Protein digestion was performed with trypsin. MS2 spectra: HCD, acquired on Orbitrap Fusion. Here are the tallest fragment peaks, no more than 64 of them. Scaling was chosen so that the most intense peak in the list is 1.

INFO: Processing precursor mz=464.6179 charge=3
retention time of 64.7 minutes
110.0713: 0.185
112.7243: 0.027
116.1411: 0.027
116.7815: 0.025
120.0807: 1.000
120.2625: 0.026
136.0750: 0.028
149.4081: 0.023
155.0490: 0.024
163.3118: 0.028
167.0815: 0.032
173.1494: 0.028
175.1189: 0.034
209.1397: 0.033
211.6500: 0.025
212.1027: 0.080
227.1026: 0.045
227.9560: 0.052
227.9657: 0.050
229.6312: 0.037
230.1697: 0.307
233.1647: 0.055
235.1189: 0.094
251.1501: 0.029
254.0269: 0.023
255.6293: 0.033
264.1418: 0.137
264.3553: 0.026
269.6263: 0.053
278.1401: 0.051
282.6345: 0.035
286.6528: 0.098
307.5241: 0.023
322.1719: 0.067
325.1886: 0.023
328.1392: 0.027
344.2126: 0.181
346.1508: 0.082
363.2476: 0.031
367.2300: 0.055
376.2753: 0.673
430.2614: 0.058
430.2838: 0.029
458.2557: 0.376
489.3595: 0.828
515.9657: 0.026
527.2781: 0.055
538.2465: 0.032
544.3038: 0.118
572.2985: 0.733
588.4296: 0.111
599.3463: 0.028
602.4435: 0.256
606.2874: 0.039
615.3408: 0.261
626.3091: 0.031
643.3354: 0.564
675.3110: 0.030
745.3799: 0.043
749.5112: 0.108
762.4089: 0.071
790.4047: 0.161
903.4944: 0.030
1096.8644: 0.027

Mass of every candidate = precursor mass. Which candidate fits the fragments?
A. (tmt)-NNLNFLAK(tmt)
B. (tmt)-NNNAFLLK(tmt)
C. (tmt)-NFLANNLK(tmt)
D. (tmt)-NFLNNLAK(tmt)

B, that is, (tmt)-NNNAFLLK(tmt). Number of matched b and y ions: 3 for A, 10 for B, 4 for C and 2 for D.

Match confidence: 0.99
Peak annotations:
mz,ion
376.28,y1+
489.36,y2+
602.44,y3+
749.51,y4+
344.21,b1+
458.26,b2+
572.30,b3+
643.34,b4+
790.40,b5+
903.49,b6+
626.31,b4-NH3+
430.26,a2+
544.30,a3+
615.34,a4+
762.41,a5+
120.08,Imm-F
230.17,whole tag